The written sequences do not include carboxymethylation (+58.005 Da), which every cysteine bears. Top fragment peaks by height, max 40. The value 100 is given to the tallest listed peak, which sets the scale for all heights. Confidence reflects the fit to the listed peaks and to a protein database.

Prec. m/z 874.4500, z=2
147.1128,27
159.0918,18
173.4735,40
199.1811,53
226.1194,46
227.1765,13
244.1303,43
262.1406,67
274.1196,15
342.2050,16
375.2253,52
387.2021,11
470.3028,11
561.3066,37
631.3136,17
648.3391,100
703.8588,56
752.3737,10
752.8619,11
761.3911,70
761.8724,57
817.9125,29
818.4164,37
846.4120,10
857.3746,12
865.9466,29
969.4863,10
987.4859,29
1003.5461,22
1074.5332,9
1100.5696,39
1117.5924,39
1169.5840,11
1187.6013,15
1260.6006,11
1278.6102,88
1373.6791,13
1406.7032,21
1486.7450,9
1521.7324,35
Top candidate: ILDKCNEIISWLDK
Confidence: 99%
PTMs: only the fixed ones; Formula: C78H126N18O25S; Theoretical neutral mass: 1746.8862 Da; Mass error: -0.4 ppm; Explained intensity: 79%; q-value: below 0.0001; Source protein: Heat shock cognate 71 kDa protein (Hspa8, P63017); Position in protein: 570-583; Protein's organism: Mus musculus; Order not fixed by the main ion series: E7-I8
Annotation:
147.1128,y1
159.0918,imm W
199.1811,a2
227.1765,b2
244.1303,y2-H2O
262.1406,y2
274.1196,internal SW
342.2050,b3
375.2253,y3
387.2021,internal ISW
470.3028,b4
561.3066,y4
631.3136,b5
648.3391,y5
703.8588,y11++
752.8619,y12-NH3++
817.9125,y13++
818.4164,y13++ isotope
857.3746,b7-NH3
865.9466,precursor-NH3++
987.4859,b8
1003.5461,y8
1100.5696,b9
1117.5924,y9
1169.5840,b10-H2O
1187.6013,b10
1260.6006,y10-H2O
1278.6102,y10
1373.6791,b11
1406.7032,y11
1521.7324,y12

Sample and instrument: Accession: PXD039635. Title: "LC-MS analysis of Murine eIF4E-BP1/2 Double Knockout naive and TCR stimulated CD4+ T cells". Taxon: Mus musculus. Conditions of this sample: material: CD4+ T cells. The protein sample was treated with trypsin for digestion. Acquired on Orbitrap Fusion.